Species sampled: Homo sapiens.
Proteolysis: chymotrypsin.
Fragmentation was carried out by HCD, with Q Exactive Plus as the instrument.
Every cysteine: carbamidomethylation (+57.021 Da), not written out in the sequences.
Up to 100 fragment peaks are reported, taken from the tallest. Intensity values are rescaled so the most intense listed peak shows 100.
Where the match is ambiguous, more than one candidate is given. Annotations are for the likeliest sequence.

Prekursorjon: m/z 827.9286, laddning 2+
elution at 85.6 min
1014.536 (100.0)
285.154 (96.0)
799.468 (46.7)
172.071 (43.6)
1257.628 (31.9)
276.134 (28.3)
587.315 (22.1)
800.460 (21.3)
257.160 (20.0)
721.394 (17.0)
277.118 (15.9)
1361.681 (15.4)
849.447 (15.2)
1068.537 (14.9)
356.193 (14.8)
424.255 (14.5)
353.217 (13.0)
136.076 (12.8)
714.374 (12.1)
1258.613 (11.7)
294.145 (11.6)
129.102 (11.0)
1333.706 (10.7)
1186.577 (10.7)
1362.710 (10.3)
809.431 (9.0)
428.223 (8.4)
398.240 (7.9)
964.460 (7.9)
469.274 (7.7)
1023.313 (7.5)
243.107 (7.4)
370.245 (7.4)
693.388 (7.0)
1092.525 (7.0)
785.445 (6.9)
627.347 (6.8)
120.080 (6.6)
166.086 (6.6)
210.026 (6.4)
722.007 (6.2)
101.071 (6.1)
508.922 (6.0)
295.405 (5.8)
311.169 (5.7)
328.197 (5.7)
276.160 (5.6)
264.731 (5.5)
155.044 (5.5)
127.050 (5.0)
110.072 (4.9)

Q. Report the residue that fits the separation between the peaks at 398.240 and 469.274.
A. The spacing comes out at 71.034. That corresponds to alanine (A), residue mass 71.037.

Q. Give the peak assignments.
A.
ion	m/z
y1	166.09
y2	294.15
y5	587.32
y9	1014.54
y11	1186.58
y12	1257.63
b2	172.07
b3	285.15
b4	398.24
b5	469.27
b11	1068.54
y2-H2O	276.13
y2-NH3	277.12
b2-NH3	155.04
a3	257.16
a4	370.25
PRSS internal	428.22
imm. Q	101.07
imm. F	120.08

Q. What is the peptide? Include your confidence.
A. GNLIAGDPRSSPPVQF (confident)

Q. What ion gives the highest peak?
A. m/z 1014.536 is due to y9, that is, the last 9 residues (PRSSPPVQF), charge 1+.

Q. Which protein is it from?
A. AP-2 complex subunit alpha-1 (AP2A1, O95782), residues 508 to 523.